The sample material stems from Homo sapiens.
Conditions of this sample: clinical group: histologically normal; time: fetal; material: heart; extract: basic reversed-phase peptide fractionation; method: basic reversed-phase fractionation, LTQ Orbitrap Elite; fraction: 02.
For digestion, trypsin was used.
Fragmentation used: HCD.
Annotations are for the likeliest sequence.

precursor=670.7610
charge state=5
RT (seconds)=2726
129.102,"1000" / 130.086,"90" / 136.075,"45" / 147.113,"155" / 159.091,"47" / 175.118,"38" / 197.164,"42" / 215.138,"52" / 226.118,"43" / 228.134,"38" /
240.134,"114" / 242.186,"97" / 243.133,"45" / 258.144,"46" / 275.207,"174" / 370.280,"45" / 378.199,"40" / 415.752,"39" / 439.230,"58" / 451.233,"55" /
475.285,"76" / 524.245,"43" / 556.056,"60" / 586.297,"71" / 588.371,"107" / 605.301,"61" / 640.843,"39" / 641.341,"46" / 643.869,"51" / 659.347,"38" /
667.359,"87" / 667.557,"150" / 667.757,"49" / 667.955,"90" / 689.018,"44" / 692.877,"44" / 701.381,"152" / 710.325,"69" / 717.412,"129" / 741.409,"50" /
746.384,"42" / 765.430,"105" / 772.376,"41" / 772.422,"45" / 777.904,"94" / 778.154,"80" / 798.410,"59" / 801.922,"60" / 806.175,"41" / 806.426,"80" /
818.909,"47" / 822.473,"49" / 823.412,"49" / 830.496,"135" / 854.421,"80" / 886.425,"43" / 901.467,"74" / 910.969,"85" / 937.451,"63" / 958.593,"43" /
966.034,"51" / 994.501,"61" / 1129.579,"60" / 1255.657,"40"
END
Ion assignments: y1+ +K (147.113), y2+ +K (275.207), y4+ +AE (475.285), y5+ +L (588.371), y6+ +E (717.412), y7+ +L (830.496), y7++ (415.752), y8+ +K (958.593), y11++ +AQE (643.869), y12++ +D (701.381), y13++ +K (765.430), b2+ +KL (242.186), b3+ +K (370.280), b7+ (772.422), b7+++ (258.144), b8+ +E (901.467), b8++ (451.233), b10+ +LD (1129.579), b14++ (818.909), b15++ +A (854.421), b16++ +L (910.969), y1-H2O+ (129.102), y1-NH3+ (130.086), b7-NH3++ (378.199), prec-NH3^5 (667.359), int(EL-CO) (215.138), int(EL) (243.133), imm Y (136.075), prec-NH3^5 iso1 (667.557), prec-NH3^5 iso2 (667.757), prec-NH3^5 iso3 (667.955)
Best match: KLKGTEDELDKYSEALKDAQEKLELAEKK, probability 99%
Modifications: none
Molecular formula: C146H245N37O52
Precursor mass error: +0.7 ppm
Neutral mass: 3348.769 Da